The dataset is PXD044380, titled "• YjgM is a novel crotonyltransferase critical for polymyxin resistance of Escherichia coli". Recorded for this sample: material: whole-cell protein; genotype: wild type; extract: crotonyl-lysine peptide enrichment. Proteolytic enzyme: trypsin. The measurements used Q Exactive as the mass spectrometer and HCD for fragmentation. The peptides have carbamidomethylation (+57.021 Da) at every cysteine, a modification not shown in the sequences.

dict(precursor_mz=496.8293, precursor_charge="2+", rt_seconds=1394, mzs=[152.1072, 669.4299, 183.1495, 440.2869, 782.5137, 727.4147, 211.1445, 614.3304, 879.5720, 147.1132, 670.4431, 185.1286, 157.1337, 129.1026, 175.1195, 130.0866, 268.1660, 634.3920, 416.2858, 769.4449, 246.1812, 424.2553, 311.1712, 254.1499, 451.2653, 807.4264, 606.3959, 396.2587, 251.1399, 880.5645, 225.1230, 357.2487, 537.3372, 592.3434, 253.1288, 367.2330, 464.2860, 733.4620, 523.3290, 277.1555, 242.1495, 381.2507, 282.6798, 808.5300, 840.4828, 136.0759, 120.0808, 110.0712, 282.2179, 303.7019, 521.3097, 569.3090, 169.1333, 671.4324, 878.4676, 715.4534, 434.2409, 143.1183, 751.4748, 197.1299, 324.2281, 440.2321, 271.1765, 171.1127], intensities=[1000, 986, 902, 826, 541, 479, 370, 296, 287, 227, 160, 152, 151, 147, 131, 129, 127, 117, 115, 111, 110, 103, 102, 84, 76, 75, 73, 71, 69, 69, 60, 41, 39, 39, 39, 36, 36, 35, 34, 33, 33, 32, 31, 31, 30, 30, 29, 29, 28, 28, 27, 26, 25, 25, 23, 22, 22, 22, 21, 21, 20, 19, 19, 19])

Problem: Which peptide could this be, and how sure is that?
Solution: LPIGK(+68.03)GIVK
Estimated confidence: firm

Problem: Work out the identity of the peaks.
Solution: y1 (147.11), y2 (246.18), y4 (416.29), y6 (669.43), y7 (782.51), y8 (879.57), y8^2 (440.29), b2 (211.14), b3 (324.23), b4 (381.25), b6 (634.39), y1-H2O (129.10), y1-NH3 (130.09), a2 (183.15), a6 (606.40), internal IG-CO (143.12), internal IG (171.11), internal GK(+68.03) (254.15), internal PIG (268.17), internal GK(+68.03)G (311.17), internal IGK(+68.03) (367.23), internal IGK(+68.03)G (424.26), internal PIGK(+68.03) (464.29), internal PIGK(+68.03)G (521.31)

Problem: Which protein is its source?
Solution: 1-deoxy-D-xylulose-5-phosphate synthase (dxs, Q8XE76), residues 492 to 500.

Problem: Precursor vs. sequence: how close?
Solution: The theoretical m/z is 496.8288, which gives an error of +1.1 ppm.

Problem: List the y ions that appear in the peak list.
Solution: y1, y2, y4, y6, y7 and y8.

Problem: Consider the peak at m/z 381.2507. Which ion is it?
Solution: For m/z 381.2507, the assignment is b4: the first 4 residues (LPIG), charge 1+.